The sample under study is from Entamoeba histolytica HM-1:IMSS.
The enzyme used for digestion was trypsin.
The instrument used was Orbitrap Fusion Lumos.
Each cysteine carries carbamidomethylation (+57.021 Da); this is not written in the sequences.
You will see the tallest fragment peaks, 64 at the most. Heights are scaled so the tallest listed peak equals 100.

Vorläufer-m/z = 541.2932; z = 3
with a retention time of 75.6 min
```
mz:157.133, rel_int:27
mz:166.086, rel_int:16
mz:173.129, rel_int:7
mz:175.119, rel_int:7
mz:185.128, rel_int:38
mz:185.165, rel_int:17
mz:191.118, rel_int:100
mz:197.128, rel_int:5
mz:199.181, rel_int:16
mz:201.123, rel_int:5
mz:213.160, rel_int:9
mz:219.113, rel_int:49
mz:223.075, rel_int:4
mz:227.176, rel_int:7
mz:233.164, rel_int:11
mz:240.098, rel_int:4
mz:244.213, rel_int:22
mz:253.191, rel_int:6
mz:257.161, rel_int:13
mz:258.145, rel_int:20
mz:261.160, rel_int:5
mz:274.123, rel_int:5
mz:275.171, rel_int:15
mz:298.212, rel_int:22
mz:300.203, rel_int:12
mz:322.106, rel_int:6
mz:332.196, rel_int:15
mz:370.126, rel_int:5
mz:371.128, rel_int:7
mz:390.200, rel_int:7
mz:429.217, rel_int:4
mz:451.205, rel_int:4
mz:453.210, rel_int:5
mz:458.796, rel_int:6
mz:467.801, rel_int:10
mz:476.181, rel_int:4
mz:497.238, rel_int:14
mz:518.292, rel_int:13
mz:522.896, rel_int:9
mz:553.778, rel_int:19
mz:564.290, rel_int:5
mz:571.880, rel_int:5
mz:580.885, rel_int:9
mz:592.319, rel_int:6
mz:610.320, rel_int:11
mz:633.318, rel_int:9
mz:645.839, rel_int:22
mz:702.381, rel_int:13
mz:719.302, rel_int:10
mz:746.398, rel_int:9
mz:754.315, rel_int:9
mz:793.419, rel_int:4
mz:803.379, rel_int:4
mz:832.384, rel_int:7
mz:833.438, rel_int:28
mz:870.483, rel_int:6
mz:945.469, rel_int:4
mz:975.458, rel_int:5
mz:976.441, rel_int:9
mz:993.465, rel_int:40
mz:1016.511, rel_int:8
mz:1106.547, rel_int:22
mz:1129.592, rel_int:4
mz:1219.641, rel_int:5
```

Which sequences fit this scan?
#1 AFLALLCSLDKDQK (99%)

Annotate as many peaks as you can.
m/z 157.133: internal LA-CO
m/z 173.129: internal SL-CO
m/z 185.128: internal LA
m/z 191.118: a2
m/z 199.181: internal LL-CO
m/z 201.123: internal SL
m/z 219.113: b2
m/z 227.176: internal LL
m/z 233.164: internal FL-CO
m/z 257.161: y2-H2O
m/z 258.145: y2-NH3
m/z 261.160: internal FL
m/z 274.123: internal LC
m/z 275.171: y2
m/z 298.212: internal LAL
m/z 332.196: b3
m/z 390.200: y3
m/z 476.181: internal CSLD
m/z 497.238: y8++
m/z 518.292: y4
m/z 553.778: y9++
m/z 610.320: y10++
m/z 633.318: y5
m/z 645.839: y11++
m/z 702.381: y12++
m/z 746.398: y6
m/z 833.438: y7
m/z 975.458: y8-H2O
m/z 976.441: y8-NH3
m/z 993.465: y8
m/z 1106.547: y9
m/z 1219.641: y10